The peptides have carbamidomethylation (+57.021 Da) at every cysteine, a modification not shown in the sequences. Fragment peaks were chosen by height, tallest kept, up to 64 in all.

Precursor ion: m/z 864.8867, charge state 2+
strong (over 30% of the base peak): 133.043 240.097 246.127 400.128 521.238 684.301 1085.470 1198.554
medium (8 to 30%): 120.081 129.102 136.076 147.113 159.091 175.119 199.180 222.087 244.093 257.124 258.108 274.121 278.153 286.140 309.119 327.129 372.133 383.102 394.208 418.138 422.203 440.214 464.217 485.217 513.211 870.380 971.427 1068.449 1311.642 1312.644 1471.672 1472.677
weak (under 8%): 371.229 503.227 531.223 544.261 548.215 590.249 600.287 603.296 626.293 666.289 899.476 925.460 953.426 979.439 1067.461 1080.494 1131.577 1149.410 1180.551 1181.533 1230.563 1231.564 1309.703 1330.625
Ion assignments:
b3-H2O: 400.13
y9: 1085.47
y10: 1198.55
y5: 521.24
b2-H2O: 240.10
immonium C(cam): 133.04
y6: 684.30
internal-CI-CO: 246.13
b3: 418.14
y1-H2O: 129.10
b2: 258.11
immonium Y: 136.08
internal-CI: 274.12
y7: 870.38
b4-H2O: 513.21
y8: 971.43
y1: 147.11
y2: 278.15
immonium W: 159.09
y12 isotope: 1472.68
y9-NH3: 1068.45
y11 isotope: 1312.64
internal-GGE: 244.09
y12: 1471.67
y4: 464.22
y11: 1311.64
y10-NH3: 1181.53
y9-H2O: 1067.46
b4: 531.22
b5-H2O: 626.29
y10-H2O: 1180.55
y5-H2O: 503.23
y6-H2O: 666.29
y8-H2O: 953.43
Rank 1: EQCIINTWYGGEMK (confident)
Modifications: only the fixed ones
Elemental formula: C75H113N19O24S2
Calculated mass: 1727.7647 Da
Share of listed intensity explained: 75%
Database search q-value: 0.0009
Order not fixed by the main ion series: E1-Q2, G11-E12

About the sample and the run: Digestion was done with trypsin. The instrument in this experiment was Q Exactive HF.